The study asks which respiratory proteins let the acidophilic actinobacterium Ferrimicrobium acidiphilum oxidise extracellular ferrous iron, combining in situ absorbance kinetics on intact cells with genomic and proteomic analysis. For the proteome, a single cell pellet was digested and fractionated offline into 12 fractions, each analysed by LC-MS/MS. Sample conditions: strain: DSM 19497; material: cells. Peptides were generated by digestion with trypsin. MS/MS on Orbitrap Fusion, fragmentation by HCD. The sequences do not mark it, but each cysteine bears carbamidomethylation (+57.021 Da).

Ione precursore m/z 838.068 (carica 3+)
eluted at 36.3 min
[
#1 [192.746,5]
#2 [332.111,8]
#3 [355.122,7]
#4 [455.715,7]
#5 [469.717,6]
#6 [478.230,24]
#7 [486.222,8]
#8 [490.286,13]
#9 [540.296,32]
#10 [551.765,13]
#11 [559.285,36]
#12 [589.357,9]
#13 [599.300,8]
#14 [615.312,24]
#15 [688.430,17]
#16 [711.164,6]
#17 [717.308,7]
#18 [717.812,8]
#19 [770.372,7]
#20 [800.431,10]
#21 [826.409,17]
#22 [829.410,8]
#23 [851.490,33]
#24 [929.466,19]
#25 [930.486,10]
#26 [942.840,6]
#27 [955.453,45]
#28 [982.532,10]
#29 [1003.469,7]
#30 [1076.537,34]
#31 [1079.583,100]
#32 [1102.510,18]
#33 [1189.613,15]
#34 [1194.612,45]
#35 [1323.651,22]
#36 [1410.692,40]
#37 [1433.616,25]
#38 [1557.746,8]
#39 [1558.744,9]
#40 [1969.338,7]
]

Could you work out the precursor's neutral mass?
2511.182 Da = 3 × (m/z − 1.00728).

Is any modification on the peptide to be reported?
No modification to report.

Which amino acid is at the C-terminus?
K (lysine).

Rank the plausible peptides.
SGIKNDPNEFSEDPMYVVELTK
Match confidence: secure

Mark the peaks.
1079.583 [y9], 955.453 [b9], 1194.612 [y10], 1410.692 [y12], 851.490 [y7], 540.296 [y9^2], 1433.616 [b13], 615.312 [b6], 478.230 [b9^2], 1323.651 [y11], 1102.510 [b10], 826.409 [b8], 688.430 [y6], 490.286 [y4], 551.765 [b10^2], 982.532 [y8], 1558.744 [y13 iso1], 589.357 [y5], 1557.746 [y13], 717.812 [b13^2 iso1], 332.111 [internal SED], 770.372 [y13-18^2], 717.308 [b13^2], 469.717 [b9-17^2]